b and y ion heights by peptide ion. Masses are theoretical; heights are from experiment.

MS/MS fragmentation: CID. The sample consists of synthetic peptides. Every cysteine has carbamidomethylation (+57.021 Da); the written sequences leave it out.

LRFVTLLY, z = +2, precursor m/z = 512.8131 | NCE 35
• 182.081	390 (y1)
• 270.192	30 (b2)
• 295.165	210 (y2)
• 365.734	50 (b6^2+)
• 408.249	320 (y3)
• 417.261	20 (b3)
• 422.276	749 (b7^2+)
• 617.377	70 (b5)
• 730.461	340 (b6)
• 755.434	20 (y6)
• 843.545	999 (b7)

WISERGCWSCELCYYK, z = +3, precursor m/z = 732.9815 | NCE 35
• 300.171	40 (b2)
• 310.176	10 (y2)
• 373.681	20 (y5^2+)
• 387.203	10 (b3)
• 438.202	10 (y6^2+)
• 445.203	40 (b7^2+)
• 473.239	40 (y3)
• 516.245	20 (b4)
• 518.217	30 (y7^2+)
• 538.243	10 (b8^2+)
• 561.733	50 (y8^2+)
• 581.759	20 (b9^2+)
• 633.270	60 (y4)
• 654.773	70 (y9^2+)
• 661.774	50 (b10^2+)
• 672.346	30 (b5)
• 726.295	30 (b11^2+)
• 746.354	50 (y5)
• 763.299	10 (y11^2+)
• 782.837	20 (b12^2+)
• 841.350	30 (y12^2+)
• 862.853	30 (b13^2+)
• 875.397	70 (y6)
• 889.398	30 (b7)
• 905.871	30 (y13^2+)
• 944.384	20 (b14^2+)
• 949.387	999 (y14^2+)
• 1005.929	110 (y15^2+)
• 1025.916	50 (b15^2+)
• 1035.427	50 (y7)
• 1075.478	20 (b8)
• 1122.459	60 (y8)
• 1162.510	20 (b9)

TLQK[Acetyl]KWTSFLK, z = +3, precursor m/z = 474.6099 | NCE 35
• 147.113	10 (y1)
• 215.139	130 (b2)
• 247.652	20 (y4^2+)
• 257.155	20 (b4^2+)
• 260.197	20 (y2)
• 298.176	10 (y5^2+)
• 321.203	20 (b5^2+)
• 343.198	40 (b3)
• 391.216	30 (y6^2+)
• 407.265	30 (y3)
• 414.242	70 (b6^2+)
• 455.263	60 (y7^2+)
• 464.766	30 (b7^2+)
• 494.297	60 (y4)
• 508.282	10 (b8^2+)
• 513.303	30 (b4)
• 540.316	150 (y8^2+)
• 581.816	20 (b9^2+)
• 595.345	609 (y5)
• 604.345	999 (y9^2+)
• 638.358	100 (b10^2+)
• 641.398	20 (b5)
• 660.887	100 (y10^2+)
• 781.424	30 (y6)

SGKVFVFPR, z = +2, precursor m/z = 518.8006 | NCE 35
• 175.119	20 (y1)
• 186.616	20 (b4^2+)
• 272.172	70 (y2)
• 273.156	140 (b3)
• 372.224	450 (b4)
• 419.240	190 (y3)
• 431.745	10 (b8^2+)
• 446.774	250 (y7^2+)
• 475.285	60 (y8^2+)
• 618.361	130 (b6)
• 665.377	999 (y5)
• 764.445	549 (y6)
• 765.429	270 (b7)

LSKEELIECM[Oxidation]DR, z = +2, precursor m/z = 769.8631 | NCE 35
• 329.218	67 (b3)
• 407.239	13 (b7^2+)
• 437.181	54 (y3)
• 458.261	203 (b4)
• 587.304	203 (b5)
• 597.212	446 (y4)
• 605.758	40 (y9^2+)
• 669.805	540 (y10^2+)
• 682.807	95 (b11^2+)
• 700.388	338 (b6)
• 713.321	243 (y11^2+)
• 726.255	999 (y5)
• 813.472	486 (b7)
• 839.339	607 (y6)
• 942.514	230 (b8)
• 952.423	391 (y7)
• 1081.465	391 (y8)
• 1102.545	54 (b9)
• 1210.508	351 (y9)
• 1249.580	27 (b10)
• 1338.603	13 (y10)
• 1364.607	122 (b11)

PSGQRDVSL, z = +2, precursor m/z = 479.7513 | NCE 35
• 185.092	190 (b2)
• 219.134	470 (y2)
• 242.114	20 (b3)
• 263.640	10 (b5^2+)
• 318.202	60 (y3)
• 321.154	529 (b6^2+)
• 370.172	40 (b4)
• 370.688	599 (b7^2+)
• 387.709	30 (y7^2+)
• 414.204	999 (b8^2+)
• 431.225	30 (y8^2+)
• 433.229	10 (y4)
• 526.273	100 (b5)
• 589.330	120 (y5)
• 641.300	340 (b6)
• 717.389	50 (y6)
• 740.369	799 (b7)
• 774.410	729 (y7)
• 827.401	130 (b8)
• 861.442	579 (y8)

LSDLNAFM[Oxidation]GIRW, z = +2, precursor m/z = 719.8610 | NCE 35
• 316.150	120 (b3)
• 361.198	999 (y2)
• 413.207	10 (y6^2+)
• 429.234	60 (b4)
• 474.282	60 (y3)
• 505.747	20 (y8^2+)
• 531.304	350 (y4)
• 543.277	90 (b5)
• 562.289	40 (y9^2+)
• 614.314	140 (b6)
• 617.816	769 (b11^2+)
• 619.803	50 (y10^2+)
• 663.319	30 (y11^2+)
• 678.339	310 (y5)
• 761.383	90 (b7)
• 825.408	579 (y6)
• 896.445	400 (y7)
• 908.418	100 (b8)
• 965.440	50 (b9)
• 1010.488	460 (y8)
• 1078.524	679 (b10)
• 1123.572	70 (y9)
• 1234.625	90 (b11)
• 1238.599	70 (y10)
• 1325.631	10 (y11)

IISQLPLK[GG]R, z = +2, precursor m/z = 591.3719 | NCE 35
• 175.119	50 (y1)
• 227.175	100 (b2)
• 314.207	80 (b3)
• 370.742	40 (y5^2+)
• 417.257	160 (y2)
• 434.772	240 (y6^2+)
• 442.266	160 (b4)
• 478.288	639 (y7^2+)
• 504.316	110 (b8^2+)
• 530.341	130 (y3)
• 534.830	619 (y8^2+)
• 555.350	440 (b5)
• 627.394	999 (y4)
• 652.403	130 (b6)
• 740.478	300 (y5)
• 765.487	90 (b7)
• 868.536	60 (y6)
• 955.568	350 (y7)
• 1007.625	70 (b8)
• 1068.652	20 (y8)

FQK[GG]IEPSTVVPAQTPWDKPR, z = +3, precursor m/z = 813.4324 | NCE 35
• 272.172	30 (y2)
• 276.134	100 (b2)
• 380.703	20 (b5^2+)
• 399.716	40 (y6^2+)
• 400.267	300 (y3)
• 429.229	20 (b6^2+)
• 450.240	50 (y7^2+)
• 514.270	40 (y8^2+)
• 515.294	50 (y4)
• 518.272	579 (b3)
• 523.269	20 (b8^2+)
• 549.788	30 (y9^2+)
• 572.803	30 (b9^2+)
• 598.315	500 (y10^2+)
• 622.338	50 (b10^2+)
• 631.356	400 (b4)
• 647.849	90 (y11^2+)
• 670.864	10 (b11^2+)
• 697.383	40 (y12^2+)
• 701.373	40 (y5)
• 747.907	70 (y13^2+)
• 760.399	380 (b5)
• 770.412	40 (b13^2+)
• 791.423	30 (y14^2+)
• 798.426	230 (y6)
• 839.949	549 (y15^2+)
• 857.452	20 (b6)
• 869.462	30 (b15^2+)
• 899.473	120 (y7)
• 904.471	450 (y16^2+)
• 944.484	30 (b7)
• 1020.015	20 (b17^2+)
• 1027.532	80 (y8)
• 1045.531	30 (b8)
• 1082.081	999 (y18^2+)
• 1084.063	90 (b18^2+)
• 1098.569	60 (y9)
• 1144.600	90 (b9)
• 1146.111	80 (y19^2+)
• 1195.622	789 (y10)
• 1243.668	240 (b10)
• 1294.690	80 (y11)
• 1393.759	10 (y12)
• 1640.864	10 (b14)

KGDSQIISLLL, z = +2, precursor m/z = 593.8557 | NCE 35
• 245.186	80 (y2)
• 358.270	10 (y3)
• 445.302	70 (y4)
• 471.766	220 (b9^2+)
• 516.241	10 (b5)
• 528.308	999 (b10^2+)
• 558.386	40 (y5)
• 629.325	40 (b6)
• 671.470	10 (y6)
• 742.409	110 (b7)
• 829.441	30 (b8)
• 942.525	270 (b9)
• 1055.609	50 (b10)